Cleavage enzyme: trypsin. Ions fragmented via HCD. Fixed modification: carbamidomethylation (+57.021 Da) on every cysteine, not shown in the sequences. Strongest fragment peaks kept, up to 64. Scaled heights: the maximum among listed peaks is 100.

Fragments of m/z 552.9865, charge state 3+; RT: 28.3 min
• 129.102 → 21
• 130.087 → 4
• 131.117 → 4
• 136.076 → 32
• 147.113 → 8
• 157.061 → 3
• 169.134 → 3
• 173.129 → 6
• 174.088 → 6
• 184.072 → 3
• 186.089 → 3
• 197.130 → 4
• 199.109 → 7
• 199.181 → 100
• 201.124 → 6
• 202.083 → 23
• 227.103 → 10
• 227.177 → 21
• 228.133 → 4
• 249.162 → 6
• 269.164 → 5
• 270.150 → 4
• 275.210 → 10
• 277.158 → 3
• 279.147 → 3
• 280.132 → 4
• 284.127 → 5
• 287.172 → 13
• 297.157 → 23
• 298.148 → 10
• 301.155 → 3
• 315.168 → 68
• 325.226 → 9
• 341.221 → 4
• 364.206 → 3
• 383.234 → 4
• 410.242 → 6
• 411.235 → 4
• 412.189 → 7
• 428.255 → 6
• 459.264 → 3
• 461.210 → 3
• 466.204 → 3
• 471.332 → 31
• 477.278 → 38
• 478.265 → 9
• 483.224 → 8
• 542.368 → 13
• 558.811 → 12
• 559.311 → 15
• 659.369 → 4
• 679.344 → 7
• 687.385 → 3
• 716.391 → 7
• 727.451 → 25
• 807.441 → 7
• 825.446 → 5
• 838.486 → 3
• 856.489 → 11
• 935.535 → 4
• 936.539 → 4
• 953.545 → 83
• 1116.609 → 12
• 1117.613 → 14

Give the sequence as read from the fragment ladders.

With m/z 552.9865 and charge 3+, the precursor has a neutral mass of 1655.938 Da.

y ladder, read from the C-terminal end, beginning with water plus a proton (19.018):
y1 147.113: +128.095 = K
y2 275.210: +128.097 = K
y4 471.332: +196.122 = a mass that would fit P + V
y5 542.368: +71.036 = A
y7 727.451: +185.083 = a mass that would fit A + N, or G + Q
y8 856.489: +129.038 = E
y9 953.545: +97.056 = P
y10 1116.609: +163.064 = Y
Spacing between the final y ion and MH+: 540.34 = a stretch of undetermined residues

b ladder as read from the N-terminus, with a proton (1.007) as the base:
b2 227.177: +226.170 = a mass that would fit L/I + L/I
b3 341.221: +114.044 = N
b4 428.255: +87.034 = S

Given the precursor mass, the b ion at 428.255 and the y ion at 1116.609 break bonds that are 113.09 apart: L/I

Reading, N- to C-terminus: <226.170>NSLYPE<185.083>A<196.122>KK (unresolved stretches are given as masses). Each L may be isoleucine.

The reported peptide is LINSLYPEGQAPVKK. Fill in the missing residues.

The gap of 226.170 is LI, calculated 226.168.
The gap of 185.083 is GQ, calculated 185.080.
The gap of 196.122 is PV, calculated 196.121.
The whole peptide comes to 1655.925 Da, against 1655.938 measured.

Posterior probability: 99%
Marked peaks: 129.102 is y1-18; 130.087 is y1-17; 136.076 is imm. Y; 147.113 is y1; 169.134 is int(PV-28); 173.129 is int(SL-28); 174.088 is int(NS-28); 184.072 is int(NS-18); 186.089 is int(GQ); 197.130 is int(PV); 199.109 is int(PE-28); 199.181 is a2; 201.124 is int(SL); 202.083 is int(NS); 227.103 is int(PE); 227.177 is b2; 228.133 is int(IN); 249.162 is int(LY-28); 275.210 is y2; 277.158 is int(LY); 284.127 is int(PEG); 297.157 is int(QAP); 315.168 is int(INS); 325.226 is int(PVK); 341.221 is b3; 410.242 is b4-18; 428.255 is b4; 471.332 is y4; 477.278 is y9^2; 483.224 is int(PEGQA); 542.368 is y5; 558.811 is y10^2; 559.311 is y10^2 13C; 687.385 is b6-17; 727.451 is y7; 838.486 is y8-18; 856.489 is y8; 935.535 is y9-18; 936.539 is y9-18 13C; 953.545 is y9; 1116.609 is y10; 1117.613 is y10 13C